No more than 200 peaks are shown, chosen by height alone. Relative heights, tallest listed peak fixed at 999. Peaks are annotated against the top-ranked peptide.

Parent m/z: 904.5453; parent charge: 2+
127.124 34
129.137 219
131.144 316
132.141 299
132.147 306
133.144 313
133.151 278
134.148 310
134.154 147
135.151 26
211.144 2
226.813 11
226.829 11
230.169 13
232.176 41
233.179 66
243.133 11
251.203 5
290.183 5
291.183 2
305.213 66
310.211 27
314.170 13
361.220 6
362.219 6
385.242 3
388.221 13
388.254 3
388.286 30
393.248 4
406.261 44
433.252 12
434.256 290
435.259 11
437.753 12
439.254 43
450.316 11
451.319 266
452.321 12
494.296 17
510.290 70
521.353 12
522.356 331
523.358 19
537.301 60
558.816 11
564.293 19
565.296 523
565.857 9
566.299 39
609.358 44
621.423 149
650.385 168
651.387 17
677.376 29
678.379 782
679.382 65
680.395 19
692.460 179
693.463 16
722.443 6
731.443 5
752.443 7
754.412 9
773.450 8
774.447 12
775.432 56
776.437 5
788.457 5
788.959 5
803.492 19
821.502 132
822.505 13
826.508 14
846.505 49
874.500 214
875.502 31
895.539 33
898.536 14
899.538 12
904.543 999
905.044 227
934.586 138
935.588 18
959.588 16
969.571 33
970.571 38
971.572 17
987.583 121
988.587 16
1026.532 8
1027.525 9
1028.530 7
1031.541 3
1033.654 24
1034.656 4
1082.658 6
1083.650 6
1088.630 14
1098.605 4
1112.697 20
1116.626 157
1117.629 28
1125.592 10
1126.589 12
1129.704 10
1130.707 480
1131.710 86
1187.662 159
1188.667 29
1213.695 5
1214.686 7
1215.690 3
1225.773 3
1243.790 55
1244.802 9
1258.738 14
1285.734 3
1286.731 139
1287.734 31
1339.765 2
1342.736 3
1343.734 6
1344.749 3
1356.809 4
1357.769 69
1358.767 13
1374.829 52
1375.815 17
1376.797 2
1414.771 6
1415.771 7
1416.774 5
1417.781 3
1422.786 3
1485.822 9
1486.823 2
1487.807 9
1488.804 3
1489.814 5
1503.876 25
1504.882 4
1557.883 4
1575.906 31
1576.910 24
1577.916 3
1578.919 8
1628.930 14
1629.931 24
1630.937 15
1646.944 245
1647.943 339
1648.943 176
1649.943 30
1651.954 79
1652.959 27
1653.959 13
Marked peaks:
ion	m/z
precursor²⁺	904.543
b3	678.379
b2	565.296
y8	1130.707
y2	522.356
tag reporter	131.144
tag reporter	133.144
tag reporter	134.148
tag reporter	132.147
tag reporter	132.141
b1	434.256
tag reporter	133.151
y1	451.319
precursor²⁺ isotope	905.044
tag reporter	129.137
b5	874.500
y4	692.460
a3	650.385
b8	1187.662
b7	1116.626
y3	621.423
tag reporter	134.154
b9	1286.731
y6	934.586
y5	821.502
b6	987.583
y8 isotope	1131.710
int PVLEA	510.290
b10	1357.769
cleaved tag	305.213
b3 isotope	679.382
a2	537.301
b4	775.432
y9	1243.790
y10	1374.829
a5	846.505
a1	406.261
int PVLEAV	609.358
int PVLE	439.254
b2 isotope	566.299
b6-H2O isotope	970.571
tag reporter	127.124
precursor-H2O²⁺	895.539
b6-H2O	969.571
b9 isotope	1287.734
b5 isotope	875.502
b8 isotope	1188.667
b7 isotope	1117.629
int LPV	310.211
tag reporter	135.151
y7	1033.654
y8-H2O	1112.697
y5-H2O	803.492
y2 isotope	523.358
y6 isotope	935.588
b6-H2O 2nd isotope	971.572
a3 isotope	651.387
y4 isotope	693.463
b6 isotope	988.587
a6	959.588
a9	1258.738
a7	1088.630
int LEA	314.170
y5 isotope	822.505
b10 isotope	1358.767
y1 isotope	452.321
int LE	243.133
b1 isotope	435.259
y8²⁺	565.857
y9 isotope	1244.802
b4 isotope	776.437
y7 isotope	1034.656
y10-H2O	1356.809
b7-H2O	1098.605
y9-H2O	1225.773
b10-H2O	1339.765
int LP	211.144
Leading candidate: [TMTpro]-EMLPVLEAVAK[TMTpro]
Assignment confidence: very high, 99%
Elemental formula: C70[13C]14H144N14[15N]4O22S | Precursor mass error: -0.8 ppm | Share of listed intensity explained: 84% | Cleavages seen: 10 of 10 | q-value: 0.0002 | Order not fixed by the main ion series: none

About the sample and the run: The digestion used trypsin. Spectra were acquired on Orbitrap Fusion Lumos.